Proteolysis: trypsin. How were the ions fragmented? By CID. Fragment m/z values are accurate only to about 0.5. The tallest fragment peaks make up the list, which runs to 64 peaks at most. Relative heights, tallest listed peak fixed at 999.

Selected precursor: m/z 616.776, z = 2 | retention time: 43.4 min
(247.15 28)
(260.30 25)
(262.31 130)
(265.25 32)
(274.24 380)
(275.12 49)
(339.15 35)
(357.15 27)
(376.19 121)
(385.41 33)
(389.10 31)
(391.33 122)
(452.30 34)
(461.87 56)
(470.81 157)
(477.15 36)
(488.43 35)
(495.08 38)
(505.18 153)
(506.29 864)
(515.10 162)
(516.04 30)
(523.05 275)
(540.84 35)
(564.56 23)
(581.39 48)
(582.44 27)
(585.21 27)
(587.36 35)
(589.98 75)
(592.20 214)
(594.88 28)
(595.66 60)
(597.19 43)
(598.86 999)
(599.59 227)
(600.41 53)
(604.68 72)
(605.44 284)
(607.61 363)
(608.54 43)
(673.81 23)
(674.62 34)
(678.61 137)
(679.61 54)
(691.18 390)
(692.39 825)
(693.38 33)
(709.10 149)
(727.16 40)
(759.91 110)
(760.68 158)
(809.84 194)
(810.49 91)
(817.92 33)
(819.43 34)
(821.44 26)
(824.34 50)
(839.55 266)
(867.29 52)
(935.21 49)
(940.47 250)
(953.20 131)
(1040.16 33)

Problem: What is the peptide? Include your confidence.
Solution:
1) EYTFSVDESR (confident)

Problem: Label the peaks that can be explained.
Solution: 506.29 (y4), 692.39 (y6), 607.61 (parent-H2O++), 605.44 (y5), 839.55 (y7), 940.47 (y8), 470.81 (y8++), 262.31 (y2), 391.33 (y3), 376.19 (b3-H2O), 587.36 (y5-H2O), 693.38 (y6 M+1), 265.25 (a2), 821.44 (y7-H2O)

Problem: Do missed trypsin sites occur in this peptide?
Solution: Missed cleavages: none.

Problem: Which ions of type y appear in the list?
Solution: y2, y3, y4, y5, y6, y7 and y8.